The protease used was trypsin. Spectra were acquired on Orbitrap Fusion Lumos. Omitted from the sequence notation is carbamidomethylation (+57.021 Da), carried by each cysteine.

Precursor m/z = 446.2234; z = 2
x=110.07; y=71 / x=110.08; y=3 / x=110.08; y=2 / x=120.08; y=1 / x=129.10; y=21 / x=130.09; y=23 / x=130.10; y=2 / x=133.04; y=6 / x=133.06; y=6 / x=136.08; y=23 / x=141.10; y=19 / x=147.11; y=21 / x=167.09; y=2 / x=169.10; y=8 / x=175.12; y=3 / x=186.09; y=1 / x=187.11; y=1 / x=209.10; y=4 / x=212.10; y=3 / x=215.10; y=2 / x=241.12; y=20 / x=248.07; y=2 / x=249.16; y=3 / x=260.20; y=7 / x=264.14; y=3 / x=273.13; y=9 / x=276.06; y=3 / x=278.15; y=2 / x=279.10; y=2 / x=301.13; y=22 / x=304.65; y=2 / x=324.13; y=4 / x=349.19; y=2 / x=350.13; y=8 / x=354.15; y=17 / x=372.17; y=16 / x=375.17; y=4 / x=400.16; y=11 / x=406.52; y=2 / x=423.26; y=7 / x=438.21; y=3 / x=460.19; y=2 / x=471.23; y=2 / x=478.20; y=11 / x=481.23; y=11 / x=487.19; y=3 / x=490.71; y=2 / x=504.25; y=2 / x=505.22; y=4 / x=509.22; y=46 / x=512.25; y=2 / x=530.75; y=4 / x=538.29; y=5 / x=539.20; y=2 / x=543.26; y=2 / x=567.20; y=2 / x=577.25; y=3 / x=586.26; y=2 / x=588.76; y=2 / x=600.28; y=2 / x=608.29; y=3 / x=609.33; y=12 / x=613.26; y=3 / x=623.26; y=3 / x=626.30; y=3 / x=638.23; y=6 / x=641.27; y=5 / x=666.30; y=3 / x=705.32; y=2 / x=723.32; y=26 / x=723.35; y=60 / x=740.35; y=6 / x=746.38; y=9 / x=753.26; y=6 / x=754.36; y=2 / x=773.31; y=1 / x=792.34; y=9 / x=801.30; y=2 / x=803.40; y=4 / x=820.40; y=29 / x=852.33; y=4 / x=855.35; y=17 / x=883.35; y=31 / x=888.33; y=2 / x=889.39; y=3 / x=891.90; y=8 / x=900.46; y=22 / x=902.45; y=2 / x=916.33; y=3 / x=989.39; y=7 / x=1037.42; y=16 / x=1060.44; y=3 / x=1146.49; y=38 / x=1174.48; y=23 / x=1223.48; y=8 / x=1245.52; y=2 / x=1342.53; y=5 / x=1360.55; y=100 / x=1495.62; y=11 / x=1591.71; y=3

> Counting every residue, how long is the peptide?
Peptide length = 8 residues.

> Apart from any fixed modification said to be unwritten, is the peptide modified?
Negative.

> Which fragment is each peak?
y1-H2O (129.10), y1-NH3 (130.09), immonium Y (136.08), a2 (141.10), y1 (147.11), b2 (169.10), y2 (278.15), y3 (349.19), y4 (512.25), b5 (543.26), y5 (626.30), y6 (723.35), y7 (820.40)

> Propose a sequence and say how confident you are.
1. APPNYAMK	99%